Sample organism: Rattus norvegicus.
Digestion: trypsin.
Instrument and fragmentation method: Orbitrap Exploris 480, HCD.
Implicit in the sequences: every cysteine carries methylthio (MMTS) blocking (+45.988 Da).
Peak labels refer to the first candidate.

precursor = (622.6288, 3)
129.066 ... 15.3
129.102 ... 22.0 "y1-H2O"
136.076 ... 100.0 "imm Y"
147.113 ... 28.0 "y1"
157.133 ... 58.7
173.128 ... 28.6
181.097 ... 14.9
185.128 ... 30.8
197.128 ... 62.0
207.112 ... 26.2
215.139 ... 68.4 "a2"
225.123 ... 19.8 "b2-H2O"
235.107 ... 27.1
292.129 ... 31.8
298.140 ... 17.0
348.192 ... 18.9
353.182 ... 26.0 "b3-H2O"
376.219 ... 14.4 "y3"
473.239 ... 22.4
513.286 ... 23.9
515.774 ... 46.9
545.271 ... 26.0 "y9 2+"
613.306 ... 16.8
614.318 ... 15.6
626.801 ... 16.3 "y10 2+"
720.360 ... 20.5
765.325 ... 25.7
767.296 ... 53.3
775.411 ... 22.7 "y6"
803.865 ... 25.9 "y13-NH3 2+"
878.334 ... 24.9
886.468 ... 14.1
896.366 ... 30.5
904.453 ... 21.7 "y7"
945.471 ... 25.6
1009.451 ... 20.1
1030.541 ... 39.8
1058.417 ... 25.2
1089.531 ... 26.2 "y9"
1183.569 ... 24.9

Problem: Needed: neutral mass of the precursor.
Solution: The m/z less the proton mass (1.00728), all multiplied by 3, is 1864.865 Da.

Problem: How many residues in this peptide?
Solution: A total of 15 residues.

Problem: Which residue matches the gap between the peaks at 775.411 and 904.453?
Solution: Peak-to-peak difference 129.042; matches glutamate (E), residue mass 129.043.

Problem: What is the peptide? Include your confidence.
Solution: {"EIQENYGQEYVHTQK": "99%"}

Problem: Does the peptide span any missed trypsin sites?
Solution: Zero missed sites.